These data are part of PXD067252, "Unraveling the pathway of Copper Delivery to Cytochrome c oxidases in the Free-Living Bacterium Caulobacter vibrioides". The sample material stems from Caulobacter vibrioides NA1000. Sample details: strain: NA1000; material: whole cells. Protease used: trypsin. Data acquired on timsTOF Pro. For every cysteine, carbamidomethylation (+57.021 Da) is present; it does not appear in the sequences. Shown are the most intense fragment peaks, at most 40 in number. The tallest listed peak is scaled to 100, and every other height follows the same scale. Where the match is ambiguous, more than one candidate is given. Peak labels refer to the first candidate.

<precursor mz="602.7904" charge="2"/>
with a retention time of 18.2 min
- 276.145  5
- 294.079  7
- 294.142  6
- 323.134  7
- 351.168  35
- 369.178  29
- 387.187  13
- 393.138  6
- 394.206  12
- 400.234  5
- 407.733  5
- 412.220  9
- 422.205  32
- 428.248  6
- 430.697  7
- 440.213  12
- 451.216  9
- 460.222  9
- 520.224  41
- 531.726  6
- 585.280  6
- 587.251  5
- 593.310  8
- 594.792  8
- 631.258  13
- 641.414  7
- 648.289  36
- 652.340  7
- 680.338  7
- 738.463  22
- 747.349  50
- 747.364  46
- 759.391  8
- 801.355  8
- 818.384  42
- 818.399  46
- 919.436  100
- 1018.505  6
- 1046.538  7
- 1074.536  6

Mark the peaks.
| m/z | ion |
|---|---|
| 520.224 | y4 |
| 648.289 | y5 +Q |
| 747.349 | y6 +V |
| 818.384 | y7 +A |
| 919.436 | y8 +T |
| 460.222 | y8(2+) |
| 1018.505 | y9 +V |
| 387.187 | b4 |
| 631.258 | y5-NH3 |
| 801.355 | y7-NH3 |
| 451.216 | y8-H2O(2+) |
| 369.178 | b4-H2O |
| 440.213 | b5-H2O |

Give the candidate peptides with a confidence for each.
1. EGVTAVQDEEK - 99%

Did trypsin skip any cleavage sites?
Count: 0.

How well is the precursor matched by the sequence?
The m/z calculates to 602.7882, so the error is +3.6 ppm.

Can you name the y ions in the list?
y4, y5, y6, y7, y8 and y9.

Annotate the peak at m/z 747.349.
m/z 747.349: y6, the last 6 residues (VQDEEK), charge 1+.